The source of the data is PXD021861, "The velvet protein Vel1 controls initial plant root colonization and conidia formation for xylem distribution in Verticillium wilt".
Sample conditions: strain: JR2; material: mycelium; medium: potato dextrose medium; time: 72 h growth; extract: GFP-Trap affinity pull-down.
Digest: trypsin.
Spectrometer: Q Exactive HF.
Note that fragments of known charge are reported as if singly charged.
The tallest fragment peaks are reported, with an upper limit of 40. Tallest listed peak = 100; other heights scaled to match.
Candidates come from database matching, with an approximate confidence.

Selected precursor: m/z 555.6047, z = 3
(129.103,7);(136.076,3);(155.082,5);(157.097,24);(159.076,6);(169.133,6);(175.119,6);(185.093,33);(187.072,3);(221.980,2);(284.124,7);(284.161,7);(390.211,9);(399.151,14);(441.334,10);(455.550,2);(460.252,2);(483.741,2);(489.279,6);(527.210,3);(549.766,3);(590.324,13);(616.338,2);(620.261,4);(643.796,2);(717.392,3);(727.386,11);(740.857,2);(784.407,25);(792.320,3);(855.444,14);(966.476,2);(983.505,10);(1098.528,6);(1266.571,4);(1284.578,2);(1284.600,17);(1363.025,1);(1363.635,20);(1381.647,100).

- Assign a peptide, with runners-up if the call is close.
  * SPVPGEDQAGHTVSQR (prob. 99%)

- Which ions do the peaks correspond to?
  155.082	internal PG
157.097	a2
159.076	internal GE-CO
175.119	y1
185.093	b2
187.072	internal GE
284.124	internal PGE
284.161	b3
390.211	y3
399.151	internal PGED
483.741	y9-NH3^2+
489.279	y4
527.210	internal PGEDQ
549.766	y10^2+
590.324	y5
727.386	y6
740.857	y14^2+
784.407	y7
855.444	y8
966.476	y9-NH3
983.505	y9
1098.528	y10
1266.571	y12-H2O
1284.600	y12
1363.635	y13-H2O
1381.647	y13

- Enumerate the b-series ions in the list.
  b2 and b3.

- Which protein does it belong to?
  NADH-ubiquinone reductase complex 1 MLRQ subunit (BJF96_g216, A0A2J8F1I8), residues 18 to 33.

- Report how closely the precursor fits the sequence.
  +0.5 ppm, based on a calculated m/z of 555.6044.

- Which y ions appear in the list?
  y1, y3, y4, y5, y6, y7, y8, y9, y10, y12, y13 and y14.